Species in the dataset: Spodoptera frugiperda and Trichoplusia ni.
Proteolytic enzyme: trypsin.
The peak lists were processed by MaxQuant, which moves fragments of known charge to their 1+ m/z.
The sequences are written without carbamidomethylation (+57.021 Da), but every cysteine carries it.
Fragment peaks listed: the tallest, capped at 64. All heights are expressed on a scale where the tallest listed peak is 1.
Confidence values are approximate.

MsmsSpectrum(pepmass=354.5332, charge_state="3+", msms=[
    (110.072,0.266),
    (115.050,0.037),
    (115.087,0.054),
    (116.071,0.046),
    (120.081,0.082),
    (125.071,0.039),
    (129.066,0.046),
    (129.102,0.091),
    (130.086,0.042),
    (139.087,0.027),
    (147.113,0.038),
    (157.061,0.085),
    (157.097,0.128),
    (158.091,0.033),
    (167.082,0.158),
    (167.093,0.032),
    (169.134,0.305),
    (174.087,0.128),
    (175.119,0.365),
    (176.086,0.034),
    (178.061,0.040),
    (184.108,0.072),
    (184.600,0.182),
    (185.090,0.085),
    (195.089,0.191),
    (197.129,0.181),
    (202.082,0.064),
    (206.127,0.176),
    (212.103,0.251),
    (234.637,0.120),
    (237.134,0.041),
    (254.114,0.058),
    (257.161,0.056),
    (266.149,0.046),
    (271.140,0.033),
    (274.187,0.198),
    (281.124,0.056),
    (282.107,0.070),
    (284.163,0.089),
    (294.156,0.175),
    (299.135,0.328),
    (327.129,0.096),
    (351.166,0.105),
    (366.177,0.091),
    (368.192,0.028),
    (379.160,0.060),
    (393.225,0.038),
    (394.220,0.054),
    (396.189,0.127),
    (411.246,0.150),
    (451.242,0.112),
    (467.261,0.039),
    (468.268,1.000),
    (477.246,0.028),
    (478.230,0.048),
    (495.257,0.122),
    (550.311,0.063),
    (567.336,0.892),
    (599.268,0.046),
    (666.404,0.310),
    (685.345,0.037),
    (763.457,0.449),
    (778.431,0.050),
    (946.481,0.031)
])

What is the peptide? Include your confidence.
PNSPVVGHVR
Confidence: 0.99

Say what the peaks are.
- immonium H, 110.072
- int. VG-CO, 129.102
- int. VG, 157.097
- y1-NH3+, 158.091
- int. SP-H2O, 167.082
- int. GH-CO, 167.093
- int. PV-CO, 169.134
- int. NS-CO, 174.087
- y1+, 175.119
- a2+, 184.108
- int. SP, 185.090
- int. GH, 195.089
- int. PV, 197.129
- int. NS, 202.082
- y3++, 206.127
- b2+, 212.103
- y4++, 234.637
- int. HV, 237.134
- y2-NH3+, 257.161
- a3+, 271.140
- y2+, 274.187
- b3-H2O+, 281.124
- b3-NH3+, 282.107
- int. VGH, 294.156
- b3+, 299.135
- a4+, 368.192
- b4-NH3+, 379.160
- int. VVGH, 393.225
- y3-NH3+, 394.220
- b4+, 396.189
- y3+, 411.246
- y4-NH3+, 451.242
- a5+, 467.261
- y4+, 468.268
- b5-H2O+, 477.246
- b5-NH3+, 478.230
- b5+, 495.257
- y5-NH3+, 550.311
- y5+, 567.336
- y6+, 666.404
- y7+, 763.457